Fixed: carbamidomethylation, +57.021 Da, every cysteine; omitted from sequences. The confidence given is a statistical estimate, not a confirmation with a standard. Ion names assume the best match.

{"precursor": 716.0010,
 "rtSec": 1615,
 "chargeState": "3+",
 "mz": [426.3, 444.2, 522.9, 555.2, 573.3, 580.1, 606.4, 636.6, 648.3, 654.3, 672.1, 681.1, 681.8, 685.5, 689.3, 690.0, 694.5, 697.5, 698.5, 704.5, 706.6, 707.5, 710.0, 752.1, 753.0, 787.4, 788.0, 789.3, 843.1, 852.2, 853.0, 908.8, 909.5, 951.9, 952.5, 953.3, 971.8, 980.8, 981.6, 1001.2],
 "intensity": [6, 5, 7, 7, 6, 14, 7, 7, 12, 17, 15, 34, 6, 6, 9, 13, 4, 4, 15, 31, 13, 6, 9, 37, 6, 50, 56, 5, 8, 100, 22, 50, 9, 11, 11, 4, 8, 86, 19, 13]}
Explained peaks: 522.9 is y10(2+), 636.6 is y12(2+), 672.1 is y13(2+), 752.1 is y14(2+), 787.4 is y15(2+), 852.2 is y16(2+), 908.8 is y17(2+), 951.9 is y18(2+), 980.8 is y19(2+), 654.3 is y19(3+), 444.2 is b5, 573.3 is b6, 555.2 is b6-18, 580.1 is y11(2+) or b12(2+), 710.0 is precursor-18(3+)
Match: GEGSLEACALNGHEAAFGVEK, secure
PTMs: only the fixed ones
Elemental formula: C90H140N26O33S
Calculated monoisotopic mass: 2144.9797 Da
Error: +0.7 ppm
Bonds covered: 9 of 20
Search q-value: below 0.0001
Observed mass: 2144.981 Da
Order not fixed by the main ion series: G1-E2, L10-N11, G12-K21

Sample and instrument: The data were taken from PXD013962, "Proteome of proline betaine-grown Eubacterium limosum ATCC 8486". The biological material was derived from Eubacterium limosum. Sample details: strain: ATCC 8486; material: cells; medium: defined medium with 50 mM proline betaine; treatment: growth substrate proline betaine. The peptides come from proteins digested with trypsin. Run on Orbitrap Fusion. Fragment m/z values are accurate only to about 0.5.